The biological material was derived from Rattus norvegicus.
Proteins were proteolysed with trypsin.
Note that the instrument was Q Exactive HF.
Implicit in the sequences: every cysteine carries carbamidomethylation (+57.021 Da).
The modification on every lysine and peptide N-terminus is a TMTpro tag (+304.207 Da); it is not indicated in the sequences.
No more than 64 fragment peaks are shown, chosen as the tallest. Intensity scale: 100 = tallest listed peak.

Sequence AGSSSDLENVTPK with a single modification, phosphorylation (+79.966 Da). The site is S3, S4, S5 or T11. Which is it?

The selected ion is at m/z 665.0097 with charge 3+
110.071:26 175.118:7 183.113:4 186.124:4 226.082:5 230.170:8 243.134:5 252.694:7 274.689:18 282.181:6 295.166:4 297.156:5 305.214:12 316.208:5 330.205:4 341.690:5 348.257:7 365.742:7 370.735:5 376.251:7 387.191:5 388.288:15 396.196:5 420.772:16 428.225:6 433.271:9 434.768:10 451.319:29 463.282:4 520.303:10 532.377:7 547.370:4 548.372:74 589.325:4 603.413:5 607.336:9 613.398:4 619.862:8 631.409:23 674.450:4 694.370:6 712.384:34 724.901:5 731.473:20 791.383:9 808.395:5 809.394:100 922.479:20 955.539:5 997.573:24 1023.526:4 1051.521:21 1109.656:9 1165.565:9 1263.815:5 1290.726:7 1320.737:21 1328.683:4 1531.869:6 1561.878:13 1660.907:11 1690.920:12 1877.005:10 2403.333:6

T11 is the modified position, so the peptide reads AGSSSDLENVT(+79.97)PK. Ion evidence (b7 at 922.479, b8 at 1051.521 and b9 at 1165.565) fits T11, not S5. The ions b7 at 922.479, b8 at 1051.521 and b9 at 1165.565 fit T11 and not S4. Fits T11, not S3: b3 at 520.303, b7 at 922.479 and b8 at 1051.521.

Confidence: high, 99%
Matched peaks:
451.319  y1 +K
548.372  y2 +P
274.689  y2²⁺
376.251  b1 +A
433.271  b2 +G
520.303  b3 +S
607.336  b4 +S
694.370  b5 +S
809.394  b6 +D
922.479  b7 +L
1051.521  b8 +E
1165.565  b9 +N
631.409  y3-H3PO4
316.208  y3-H3PO4²⁺
365.742  y4-H3PO4²⁺
589.325  b4-H2O
791.383  b6-H2O
348.257  a1
1023.526  a8
243.134  internal LE
305.214  intact tag